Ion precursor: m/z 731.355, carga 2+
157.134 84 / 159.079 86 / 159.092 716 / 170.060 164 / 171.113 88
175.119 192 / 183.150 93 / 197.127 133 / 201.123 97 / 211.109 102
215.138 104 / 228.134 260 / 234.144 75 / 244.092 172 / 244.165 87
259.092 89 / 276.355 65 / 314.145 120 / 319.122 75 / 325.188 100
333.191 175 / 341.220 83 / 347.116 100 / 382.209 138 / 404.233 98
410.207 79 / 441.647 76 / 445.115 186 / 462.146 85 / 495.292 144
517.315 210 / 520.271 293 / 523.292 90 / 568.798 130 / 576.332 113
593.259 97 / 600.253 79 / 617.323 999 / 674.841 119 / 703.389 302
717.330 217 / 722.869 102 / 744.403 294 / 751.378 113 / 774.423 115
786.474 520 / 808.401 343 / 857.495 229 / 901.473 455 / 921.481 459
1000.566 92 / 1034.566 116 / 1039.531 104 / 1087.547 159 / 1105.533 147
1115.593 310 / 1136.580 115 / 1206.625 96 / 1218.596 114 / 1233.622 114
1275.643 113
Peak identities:
234.144 → y2
576.332 → y5
786.474 → y7
1000.566 → y9
1115.593 → y10
1275.643 → y11
347.116 → b2
462.146 → b3
319.122 → a2
159.092 → imm. W
Call: WC[Carbamidomethyl]DVDPITLQSK
Certainty: near certain
Mods: carbamidomethylation on C2
Formula: C64H100N16O21S
Calculated monoisotopic mass: 1460.6970 Da
Bonds covered: 6 of 11
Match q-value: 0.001
Species: Aquifex aeolicus
Cleavage: one end was not made by the enzyme
Residues the ladder does not order: V4-D5, P6-I7, T8-Q10, S11-K12

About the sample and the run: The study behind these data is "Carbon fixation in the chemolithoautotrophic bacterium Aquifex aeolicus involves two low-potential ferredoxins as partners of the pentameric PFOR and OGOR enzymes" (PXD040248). Sample organism: Aquifex aeolicus. The sample was digested using trypsin. The mass spectrometer used was Q Exactive, with HCD as the fragmentation method.